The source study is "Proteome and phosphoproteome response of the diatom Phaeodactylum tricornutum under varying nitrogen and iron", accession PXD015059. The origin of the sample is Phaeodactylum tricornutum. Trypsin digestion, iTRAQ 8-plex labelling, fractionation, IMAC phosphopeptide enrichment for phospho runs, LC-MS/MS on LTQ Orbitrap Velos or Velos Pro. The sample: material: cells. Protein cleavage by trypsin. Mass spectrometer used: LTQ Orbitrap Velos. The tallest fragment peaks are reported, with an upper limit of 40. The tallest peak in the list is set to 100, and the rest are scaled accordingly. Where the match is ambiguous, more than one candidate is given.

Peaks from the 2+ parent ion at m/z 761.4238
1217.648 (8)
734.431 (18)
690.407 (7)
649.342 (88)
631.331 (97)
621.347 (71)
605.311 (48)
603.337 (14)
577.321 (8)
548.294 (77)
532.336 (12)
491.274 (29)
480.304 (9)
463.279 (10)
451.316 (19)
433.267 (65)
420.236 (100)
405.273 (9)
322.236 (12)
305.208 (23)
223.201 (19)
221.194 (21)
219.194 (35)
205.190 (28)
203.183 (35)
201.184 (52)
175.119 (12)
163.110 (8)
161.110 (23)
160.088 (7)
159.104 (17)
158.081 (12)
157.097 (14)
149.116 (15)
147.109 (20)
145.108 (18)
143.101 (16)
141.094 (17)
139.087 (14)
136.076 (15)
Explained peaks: 136.076 -> immonium Y | 405.273 -> a1+ | 433.267 -> b1+ | 451.316 -> y1+ | 532.336 -> b2+
Interpretation: (itraq8)-QVNDYFK(itraq8), 90%
Formula: C56[13C]14H108N16[15N]2O19
Calculated monoisotopic mass: 1520.8449 Da
Precursor mass error: -7.8 ppm
Explained intensity: 11%
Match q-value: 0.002
Protein's organism: Phaeodactylum tricornutum
Order not shown by the fragments: N3-F6